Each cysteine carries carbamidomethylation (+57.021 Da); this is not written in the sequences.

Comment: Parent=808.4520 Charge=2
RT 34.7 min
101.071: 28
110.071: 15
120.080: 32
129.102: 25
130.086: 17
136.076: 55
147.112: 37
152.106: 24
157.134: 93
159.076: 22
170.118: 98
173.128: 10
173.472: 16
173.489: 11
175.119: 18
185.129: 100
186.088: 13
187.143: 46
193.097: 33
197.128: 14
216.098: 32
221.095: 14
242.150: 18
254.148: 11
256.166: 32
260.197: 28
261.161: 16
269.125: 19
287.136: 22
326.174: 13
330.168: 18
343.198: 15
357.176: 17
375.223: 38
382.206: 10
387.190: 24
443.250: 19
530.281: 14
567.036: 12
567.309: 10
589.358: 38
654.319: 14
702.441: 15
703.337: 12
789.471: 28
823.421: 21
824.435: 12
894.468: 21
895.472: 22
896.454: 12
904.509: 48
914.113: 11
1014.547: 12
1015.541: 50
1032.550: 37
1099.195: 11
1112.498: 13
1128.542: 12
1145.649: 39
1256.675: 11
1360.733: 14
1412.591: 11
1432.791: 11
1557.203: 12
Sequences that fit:
  ALASQLQDSLK(hib)DLK, probability 90%
Calculated monoisotopic mass: 1614.8829 Da
Precursor mass error: +4.1 ppm
Bond coverage: 12 of 13
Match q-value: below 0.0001
Protein: Vinculin (Vcl, Q64727)
Measured neutral mass: 1614.889 Da
Order not shown by the fragments: A1-L2
Fragment ions: 185.129 is b2 | 157.134 is a2 | 1015.541 is y8-NH3 | 904.509 is y7 | 1145.649 is y9 | 589.358 is y4 | 375.223 is y3 | 147.112 is y1 | 1032.550 is y8 | 256.166 is b3 | 216.098 is SQ internal | 101.071 is imm. Q | 789.471 is y6 | 260.197 is y2 | 129.102 is y1-H2O | 159.076 is AS internal | 287.136 is ASQ internal | 443.250 is LK(hib)D internal | 269.125 is ASQ-H2O internal | 330.168 is K(hib)D internal | 242.150 is QL internal | 357.176 is LQD internal | 130.086 is y1-NH3 | 702.441 is y5 | 343.198 is b4 | 1360.733 is y11 | 530.281 is DSLK(hib) internal | 896.454 is b9-H2O | 1014.547 is y8-H2O | 1256.675 is y10-NH3 | 567.309 is b6-NH3

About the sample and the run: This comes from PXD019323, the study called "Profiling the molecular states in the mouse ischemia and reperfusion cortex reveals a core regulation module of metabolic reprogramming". The analysed material came from Mus musculus. The proteins underwent trypsin digestion. Measured on Q Exactive Plus (HCD).